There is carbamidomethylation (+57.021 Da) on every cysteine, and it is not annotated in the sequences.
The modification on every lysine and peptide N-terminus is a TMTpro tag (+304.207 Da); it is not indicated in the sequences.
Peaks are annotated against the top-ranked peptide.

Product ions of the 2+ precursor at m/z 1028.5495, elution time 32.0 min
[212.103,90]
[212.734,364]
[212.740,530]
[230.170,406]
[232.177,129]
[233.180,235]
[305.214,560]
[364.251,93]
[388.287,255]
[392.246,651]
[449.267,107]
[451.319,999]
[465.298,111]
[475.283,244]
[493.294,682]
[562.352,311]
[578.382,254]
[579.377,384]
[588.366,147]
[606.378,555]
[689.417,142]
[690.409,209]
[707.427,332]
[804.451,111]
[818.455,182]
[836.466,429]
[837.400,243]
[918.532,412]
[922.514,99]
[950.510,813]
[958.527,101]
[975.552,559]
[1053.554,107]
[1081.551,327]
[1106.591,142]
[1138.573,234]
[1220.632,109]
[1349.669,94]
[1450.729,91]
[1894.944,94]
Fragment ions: 451.319 y1+ +K; 579.377 y2+ +Q; 918.532 y5+ +PNQ; 975.552 y6+ +G; 1106.591 y7+ +M; 1220.632 y8+ +N; 1450.729 y10+ +TE; 392.246 b1+ +S; 493.294 b2+ +T; 606.378 b3+ +L; 707.427 b4+ +T; 836.466 b5+ +E; 950.510 b6+ +N; 1081.551 b7+ +M; 1138.573 b8+ +G; 1349.669 b10+ +PN; 562.352 y2-NH3+; 690.409 y3-NH3+; 804.451 y4-NH3+; 958.527 y6-NH3+; 475.283 b2-H2O+; 588.366 b3-H2O+; 689.417 b4-H2O+; 818.455 b5-H2O+; 364.251 a1+; 465.298 a2+; 578.382 a3+; 922.514 a6+; 1053.554 a7+; 212.103 internal-PN; 305.214 tag ion
Putative IDs: {"STLTENMGPNQQK": 0.99}
Mods: only the fixed ones
Calculated mass: 2055.0916 Da
Error: -3.5 ppm
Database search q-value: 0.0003
Protein match: E3 SUMO-protein ligase RanBP2 (Ranbp2, A0A8I5YC36)
Protein positions: 1103-1115
Protein's organism: Rattus norvegicus
Neutral mass: 2055.084 Da

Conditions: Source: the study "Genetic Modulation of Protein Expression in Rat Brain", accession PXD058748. Sample from Rattus norvegicus. The sample: material: whole brain. enzyme=trypsin. Data were collected with HCD fragmentation on Orbitrap Fusion.